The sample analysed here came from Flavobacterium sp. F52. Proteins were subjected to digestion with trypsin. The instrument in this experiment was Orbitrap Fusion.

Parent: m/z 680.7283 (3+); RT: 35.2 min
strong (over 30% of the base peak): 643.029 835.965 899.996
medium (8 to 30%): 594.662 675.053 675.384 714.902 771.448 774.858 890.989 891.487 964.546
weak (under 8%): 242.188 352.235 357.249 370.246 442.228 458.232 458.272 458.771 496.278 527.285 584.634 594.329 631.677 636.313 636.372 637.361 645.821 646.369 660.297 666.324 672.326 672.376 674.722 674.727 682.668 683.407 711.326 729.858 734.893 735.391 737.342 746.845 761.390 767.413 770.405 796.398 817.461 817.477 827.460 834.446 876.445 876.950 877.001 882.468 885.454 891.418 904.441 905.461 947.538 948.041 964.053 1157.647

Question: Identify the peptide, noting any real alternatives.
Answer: IKQEIASIIEQREELLK
Probability correct: 99%

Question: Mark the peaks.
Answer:
* 242.188 = b2
* 352.235 = b3-H2O
* 370.246 = b3
* 442.228 = internal QEIA
* 458.272 = y7++
* 643.029 = y16+++
* 674.727 = precursor-H2O+++
* 675.053 = precursor-NH3+++
* 675.384 = precursor-NH3+++ isotope
* 683.407 = b6
* 714.902 = y12++
* 771.448 = y13++
* 827.460 = y14-NH3++
* 834.446 = b14++
* 835.965 = y14++
* 882.468 = b15-NH3++
* 890.989 = b15++
* 891.487 = y15-NH3++
* 899.996 = y15++
* 947.538 = b16++
* 948.041 = b16++ isotope
* 964.053 = y16++
* 964.546 = y16++ isotope
* 1157.647 = y9